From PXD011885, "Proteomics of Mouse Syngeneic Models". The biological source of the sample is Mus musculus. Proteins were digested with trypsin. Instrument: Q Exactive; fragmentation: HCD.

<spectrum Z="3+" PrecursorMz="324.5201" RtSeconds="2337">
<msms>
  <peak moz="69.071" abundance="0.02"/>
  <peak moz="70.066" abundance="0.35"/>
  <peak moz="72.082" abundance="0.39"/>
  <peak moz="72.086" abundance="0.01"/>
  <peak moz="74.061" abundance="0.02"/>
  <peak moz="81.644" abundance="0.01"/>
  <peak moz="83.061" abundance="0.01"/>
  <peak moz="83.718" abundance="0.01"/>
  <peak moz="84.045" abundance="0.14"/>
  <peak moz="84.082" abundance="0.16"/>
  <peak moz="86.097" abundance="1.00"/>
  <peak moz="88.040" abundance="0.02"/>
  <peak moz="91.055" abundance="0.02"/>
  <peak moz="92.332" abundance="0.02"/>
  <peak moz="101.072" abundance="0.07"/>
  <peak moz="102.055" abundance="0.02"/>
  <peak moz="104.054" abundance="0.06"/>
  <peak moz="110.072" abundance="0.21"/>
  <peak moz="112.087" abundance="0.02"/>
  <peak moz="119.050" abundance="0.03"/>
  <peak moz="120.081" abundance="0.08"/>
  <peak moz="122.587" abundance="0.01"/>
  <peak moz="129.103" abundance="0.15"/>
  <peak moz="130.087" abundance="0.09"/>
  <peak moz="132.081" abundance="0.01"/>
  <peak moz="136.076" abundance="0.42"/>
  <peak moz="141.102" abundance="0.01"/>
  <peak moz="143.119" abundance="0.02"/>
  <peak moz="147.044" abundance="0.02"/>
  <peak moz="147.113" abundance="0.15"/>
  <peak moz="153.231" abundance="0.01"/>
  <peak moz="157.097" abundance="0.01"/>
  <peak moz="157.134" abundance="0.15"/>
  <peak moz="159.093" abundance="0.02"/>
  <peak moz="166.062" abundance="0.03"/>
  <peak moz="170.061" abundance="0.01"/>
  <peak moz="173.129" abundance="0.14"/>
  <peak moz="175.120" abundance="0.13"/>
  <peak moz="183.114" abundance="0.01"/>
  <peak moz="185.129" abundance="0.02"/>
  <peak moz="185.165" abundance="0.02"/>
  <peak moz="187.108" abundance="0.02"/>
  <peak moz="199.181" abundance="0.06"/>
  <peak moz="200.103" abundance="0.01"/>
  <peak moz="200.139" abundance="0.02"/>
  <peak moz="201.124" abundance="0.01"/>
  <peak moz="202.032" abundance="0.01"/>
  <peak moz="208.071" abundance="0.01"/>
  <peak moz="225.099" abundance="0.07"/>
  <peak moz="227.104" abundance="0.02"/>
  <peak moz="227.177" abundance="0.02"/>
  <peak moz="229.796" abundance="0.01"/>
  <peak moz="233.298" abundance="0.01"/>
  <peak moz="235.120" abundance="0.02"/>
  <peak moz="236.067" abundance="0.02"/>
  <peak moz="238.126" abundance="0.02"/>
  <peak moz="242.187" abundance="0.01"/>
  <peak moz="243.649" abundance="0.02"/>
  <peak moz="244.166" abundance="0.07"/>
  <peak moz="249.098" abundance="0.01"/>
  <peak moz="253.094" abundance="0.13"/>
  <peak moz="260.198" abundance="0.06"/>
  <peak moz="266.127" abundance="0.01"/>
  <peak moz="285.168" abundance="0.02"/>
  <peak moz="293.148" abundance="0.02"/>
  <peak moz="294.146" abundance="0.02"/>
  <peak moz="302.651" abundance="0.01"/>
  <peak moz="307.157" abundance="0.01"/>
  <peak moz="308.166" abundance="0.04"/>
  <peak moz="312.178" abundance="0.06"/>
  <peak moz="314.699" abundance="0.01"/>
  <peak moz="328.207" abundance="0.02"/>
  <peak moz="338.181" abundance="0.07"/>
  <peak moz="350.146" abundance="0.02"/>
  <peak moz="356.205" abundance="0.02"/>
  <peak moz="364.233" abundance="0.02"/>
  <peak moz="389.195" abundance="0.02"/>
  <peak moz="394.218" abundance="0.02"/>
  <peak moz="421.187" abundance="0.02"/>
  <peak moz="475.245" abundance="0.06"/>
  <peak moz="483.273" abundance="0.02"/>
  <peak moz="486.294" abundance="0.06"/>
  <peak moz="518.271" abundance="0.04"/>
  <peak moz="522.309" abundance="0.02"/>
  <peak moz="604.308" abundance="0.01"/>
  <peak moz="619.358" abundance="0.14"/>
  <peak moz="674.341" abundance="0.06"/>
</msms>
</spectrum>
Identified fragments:
m/z 175.120: y1 +R
m/z 338.181: y2 +Y
m/z 475.245: y3 +H
m/z 238.126: y3^2
m/z 674.341: y5 +AQ
m/z 394.218: y6^2 +L
m/z 185.129: b2 +AL
m/z 157.134: a2
m/z 84.045: Imm-Q-NH3
m/z 86.097: Imm-L/I
m/z 101.072: Imm-Q
m/z 110.072: Imm-H
m/z 112.087: Imm-R-NH3
m/z 136.076: Imm-Y
Candidate sequences:
#1 ALLAQHYR, 0.95
Modifications: none
Molecular formula: C44H70N14O11
Precursor error: +3.7 ppm
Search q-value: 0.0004
Taxon: Mus musculus
Order not fixed by the main ion series: A1-L2, A4-Q5